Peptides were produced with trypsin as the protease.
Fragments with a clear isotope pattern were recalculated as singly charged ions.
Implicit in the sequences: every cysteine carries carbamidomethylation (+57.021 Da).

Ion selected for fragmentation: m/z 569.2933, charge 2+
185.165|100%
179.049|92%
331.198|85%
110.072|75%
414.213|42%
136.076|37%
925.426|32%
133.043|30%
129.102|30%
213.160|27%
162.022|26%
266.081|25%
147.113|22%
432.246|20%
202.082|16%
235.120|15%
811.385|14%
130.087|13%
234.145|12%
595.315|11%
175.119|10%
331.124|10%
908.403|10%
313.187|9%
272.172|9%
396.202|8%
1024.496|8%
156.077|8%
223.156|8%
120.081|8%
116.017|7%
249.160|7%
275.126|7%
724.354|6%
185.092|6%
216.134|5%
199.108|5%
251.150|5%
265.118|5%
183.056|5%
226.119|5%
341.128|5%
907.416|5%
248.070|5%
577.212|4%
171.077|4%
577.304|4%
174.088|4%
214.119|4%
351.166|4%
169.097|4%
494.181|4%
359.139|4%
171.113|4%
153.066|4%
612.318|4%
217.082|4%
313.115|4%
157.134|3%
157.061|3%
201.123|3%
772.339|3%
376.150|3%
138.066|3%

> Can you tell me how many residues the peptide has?
Its length is 10 residues.

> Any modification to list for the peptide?
None.

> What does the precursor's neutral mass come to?
It is 1136.572 Da, since (m/z − 1.00728) × 2 gives that value.

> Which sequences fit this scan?
IVNSEYTPSK (near certain, 99%)

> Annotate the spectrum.
129.102 [y1-18]; 130.087 [y1-17]; 136.076 [imm Y]; 147.113 [y1]; 171.113 [int(TP-28)]; 174.088 [int(NS-28)]; 185.092 [int(PS)]; 185.165 [a2]; 199.108 [int(TP)]; 202.082 [int(NS)]; 213.160 [b2]; 214.119 [int(VN)]; 216.134 [y2-18]; 217.082 [int(SE)]; 234.145 [y2]; 265.118 [int(YT)]; 313.115 [int(NSE-18)]; 313.187 [y3-18]; 331.124 [int(NSE)]; 331.198 [y3]; 432.246 [y4]; 577.304 [y5-18]; 724.354 [y6]; 811.385 [y7]; 907.416 [y8-18]; 908.403 [y8-17]; 925.426 [y8]; 1024.496 [y9]

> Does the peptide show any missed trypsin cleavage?
Missed cleavages: none.

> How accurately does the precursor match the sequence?
The calculated m/z is 569.2930, so the error is +0.6 ppm.

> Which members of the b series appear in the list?
b2.

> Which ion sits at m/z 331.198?
You are looking at y3 at m/z 331.198, which corresponds to the last 3 residues (PSK), charge 1+.